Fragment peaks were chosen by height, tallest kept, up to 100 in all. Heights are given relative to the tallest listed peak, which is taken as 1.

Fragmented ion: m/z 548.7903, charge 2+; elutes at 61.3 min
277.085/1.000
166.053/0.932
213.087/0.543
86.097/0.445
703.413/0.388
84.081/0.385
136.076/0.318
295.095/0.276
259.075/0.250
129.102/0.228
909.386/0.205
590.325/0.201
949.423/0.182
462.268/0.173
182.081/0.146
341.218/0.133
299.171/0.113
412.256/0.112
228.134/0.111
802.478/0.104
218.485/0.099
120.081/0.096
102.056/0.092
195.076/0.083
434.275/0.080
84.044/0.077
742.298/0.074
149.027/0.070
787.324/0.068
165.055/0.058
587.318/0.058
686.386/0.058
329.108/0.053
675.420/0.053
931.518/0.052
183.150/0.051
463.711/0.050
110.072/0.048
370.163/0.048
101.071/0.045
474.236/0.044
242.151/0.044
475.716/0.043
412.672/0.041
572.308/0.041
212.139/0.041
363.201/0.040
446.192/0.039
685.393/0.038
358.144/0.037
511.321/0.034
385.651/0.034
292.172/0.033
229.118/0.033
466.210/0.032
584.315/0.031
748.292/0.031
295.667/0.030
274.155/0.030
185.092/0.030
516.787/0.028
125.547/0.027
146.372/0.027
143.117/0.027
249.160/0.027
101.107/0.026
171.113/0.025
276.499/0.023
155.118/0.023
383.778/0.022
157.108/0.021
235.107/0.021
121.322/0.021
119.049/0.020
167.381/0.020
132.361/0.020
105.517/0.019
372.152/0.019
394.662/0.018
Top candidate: KYAVQLVEM[Oxidation] - 0.99
Elemental formula: C49H81N11O15S; Calculated monoisotopic mass: 1095.5634 Da; Explained intensity: 63%; Bond coverage: 6 of 8; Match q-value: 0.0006; Taxon: Homo sapiens
Ion assignments:
- 166.053: y1
- 295.095: y2
- 363.201: b3
- 462.268: b4
- 590.325: b5
- 295.667: b5(2+)
- 703.413: b6
- 802.478: b7
- 931.518: b8
- 277.085: y2-H2O
- 274.155: b2-H2O
- 685.393: b6-H2O
- 686.386: b6-NH3
- 101.107: a1
- 434.275: a4
- 675.420: a6
- 516.787: precursor-CH4SO(2+)
- 143.117: internal AV-CO
- 171.113: internal AV
- 228.134: internal VQ
- 229.118: internal VE
- 235.107: internal YA
- 242.151: internal QL
- 299.171: internal AVQ
- 341.218: internal VQL
- 412.256: internal AVQL
- 84.044: imm. E-H2O
- 84.081: imm. K-NH3
- 86.097: imm. L/I
- 101.071: imm. Q
- 102.056: imm. E
- 136.076: imm. Y

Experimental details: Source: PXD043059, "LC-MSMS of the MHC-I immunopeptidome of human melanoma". Organism(s): Homo sapiens. Conditions of this sample: extract: MHC class I immunoprecipitated peptides. Data were acquired on peptides that had not been treated with a protease. Instrument of acquisition: orbitrap.